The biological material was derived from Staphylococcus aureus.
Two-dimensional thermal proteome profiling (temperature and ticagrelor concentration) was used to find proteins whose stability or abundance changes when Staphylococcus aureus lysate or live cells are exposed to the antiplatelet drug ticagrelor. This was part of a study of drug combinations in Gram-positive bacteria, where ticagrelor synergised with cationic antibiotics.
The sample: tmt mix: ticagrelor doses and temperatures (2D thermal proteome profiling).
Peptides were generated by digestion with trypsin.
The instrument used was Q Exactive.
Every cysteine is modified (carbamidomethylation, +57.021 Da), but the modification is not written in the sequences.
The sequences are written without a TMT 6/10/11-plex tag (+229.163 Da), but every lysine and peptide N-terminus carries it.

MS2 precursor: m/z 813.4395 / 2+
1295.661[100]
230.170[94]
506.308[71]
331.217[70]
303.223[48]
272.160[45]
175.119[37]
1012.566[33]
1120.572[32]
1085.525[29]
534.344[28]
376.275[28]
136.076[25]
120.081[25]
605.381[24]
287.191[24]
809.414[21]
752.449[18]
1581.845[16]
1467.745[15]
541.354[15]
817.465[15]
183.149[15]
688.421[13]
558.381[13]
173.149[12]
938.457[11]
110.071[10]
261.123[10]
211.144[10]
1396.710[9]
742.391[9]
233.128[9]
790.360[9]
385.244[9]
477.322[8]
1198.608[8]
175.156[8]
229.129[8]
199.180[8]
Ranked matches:
1. TPIFESTDLFAR (prob. 99%)
Molecular formula: C72[13C]4H117N16[15N]O22; Calculated mass: 1624.8664 Da; Bonds covered: 7 of 11; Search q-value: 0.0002; Observed mass: 1624.864 Da; Residues whose order the peaks leave open: S6-D8, L9-A11
Peak labels:
m/z 120.081: immonium F
m/z 175.119: y1
m/z 183.149: int PI-CO
m/z 211.144: int PI
m/z 229.129: y2-NH3
m/z 230.170: tag ion
m/z 303.223: a1
m/z 331.217: b1
m/z 506.308: y4
m/z 541.354: b3
m/z 688.421: b4
m/z 809.414: y7
m/z 817.465: b5
m/z 938.457: y8
m/z 1085.525: y9
m/z 1120.572: b8
m/z 1198.608: y10
m/z 1295.661: y11